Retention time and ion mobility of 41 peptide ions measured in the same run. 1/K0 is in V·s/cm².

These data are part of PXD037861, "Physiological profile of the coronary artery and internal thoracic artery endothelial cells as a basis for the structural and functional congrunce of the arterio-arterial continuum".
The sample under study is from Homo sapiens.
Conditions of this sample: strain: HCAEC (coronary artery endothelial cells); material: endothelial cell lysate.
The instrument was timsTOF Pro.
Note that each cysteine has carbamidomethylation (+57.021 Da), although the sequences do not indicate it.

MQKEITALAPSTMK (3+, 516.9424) RT 18.2 min; 1/K0 = 0.860
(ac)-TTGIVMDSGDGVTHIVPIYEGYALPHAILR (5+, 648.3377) RT 33.9 min; 1/K0 = 0.984
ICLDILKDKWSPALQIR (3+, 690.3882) RT 34.2 min; 1/K0 = 0.970
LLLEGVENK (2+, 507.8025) RT 10.0 min; 1/K0 = 0.894
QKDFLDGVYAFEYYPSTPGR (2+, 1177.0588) RT 34.4 min; 1/K0 = 1.272
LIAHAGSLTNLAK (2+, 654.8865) RT 17.4 min; 1/K0 = 1.025
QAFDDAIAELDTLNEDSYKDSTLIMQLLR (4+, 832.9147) RT 47.0 min; 1/K0 = 1.089
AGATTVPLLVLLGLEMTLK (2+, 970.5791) RT 47.6 min; 1/K0 = 1.207
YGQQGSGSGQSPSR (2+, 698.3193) RT 6.7 min; 1/K0 = 0.953
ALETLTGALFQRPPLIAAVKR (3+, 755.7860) RT 35.1 min; 1/K0 = 1.056
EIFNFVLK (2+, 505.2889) RT 32.6 min; 1/K0 = 0.876
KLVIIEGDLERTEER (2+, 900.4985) RT 19.9 min; 1/K0 = 1.170
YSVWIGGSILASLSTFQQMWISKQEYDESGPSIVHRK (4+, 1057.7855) RT 46.8 min; 1/K0 = 1.173
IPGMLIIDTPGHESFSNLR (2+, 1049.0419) RT 32.3 min; 1/K0 = 1.275
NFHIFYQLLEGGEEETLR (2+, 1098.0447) RT 38.7 min; 1/K0 = 1.238
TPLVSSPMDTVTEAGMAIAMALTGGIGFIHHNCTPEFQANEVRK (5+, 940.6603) RT 47.1 min; 1/K0 = 1.136
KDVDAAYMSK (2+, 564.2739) RT 9.3 min; 1/K0 = 0.905
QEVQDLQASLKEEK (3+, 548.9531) RT 16.4 min; 1/K0 = 0.897
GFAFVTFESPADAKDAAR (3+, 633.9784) RT 29.3 min; 1/K0 = 0.941
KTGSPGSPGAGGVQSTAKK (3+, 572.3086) RT 6.6 min; 1/K0 = 0.900
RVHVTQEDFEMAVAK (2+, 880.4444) RT 18.5 min; 1/K0 = 1.143
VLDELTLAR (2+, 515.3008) RT 22.9 min; 1/K0 = 0.857
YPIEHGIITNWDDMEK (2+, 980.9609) RT 26.6 min; 1/K0 = 1.167
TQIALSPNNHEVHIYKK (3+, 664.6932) RT 14.6 min; 1/K0 = 0.904
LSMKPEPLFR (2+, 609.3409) RT 21.6 min; 1/K0 = 0.966
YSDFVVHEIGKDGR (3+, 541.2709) RT 17.3 min; 1/K0 = 0.862
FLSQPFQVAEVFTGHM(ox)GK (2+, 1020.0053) RT 34.7 min; 1/K0 = 1.246
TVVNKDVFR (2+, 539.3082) RT 12.5 min; 1/K0 = 0.918
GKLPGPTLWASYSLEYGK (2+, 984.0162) RT 31.8 min; 1/K0 = 1.236
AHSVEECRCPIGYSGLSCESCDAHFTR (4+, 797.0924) RT 18.8 min; 1/K0 = 1.029
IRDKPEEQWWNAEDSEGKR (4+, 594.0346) RT 16.1 min; 1/K0 = 0.903
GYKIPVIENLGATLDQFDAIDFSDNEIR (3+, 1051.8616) RT 45.4 min; 1/K0 = 1.086
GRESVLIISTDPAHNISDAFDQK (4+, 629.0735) RT 29.3 min; 1/K0 = 0.930
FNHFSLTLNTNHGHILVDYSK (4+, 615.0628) RT 26.8 min; 1/K0 = 0.930
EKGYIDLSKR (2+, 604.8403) RT 38.7 min; 1/K0 = 0.928
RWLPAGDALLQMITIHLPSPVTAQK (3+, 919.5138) RT 45.7 min; 1/K0 = 1.109
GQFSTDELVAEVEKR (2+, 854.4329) RT 28.0 min; 1/K0 = 1.151
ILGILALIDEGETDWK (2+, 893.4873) RT 46.8 min; 1/K0 = 1.163
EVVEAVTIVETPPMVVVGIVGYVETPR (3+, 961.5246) RT 47.1 min; 1/K0 = 1.217
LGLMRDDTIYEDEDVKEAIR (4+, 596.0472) RT 25.5 min; 1/K0 = 0.860
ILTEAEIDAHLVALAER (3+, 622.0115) RT 35.0 min; 1/K0 = 0.926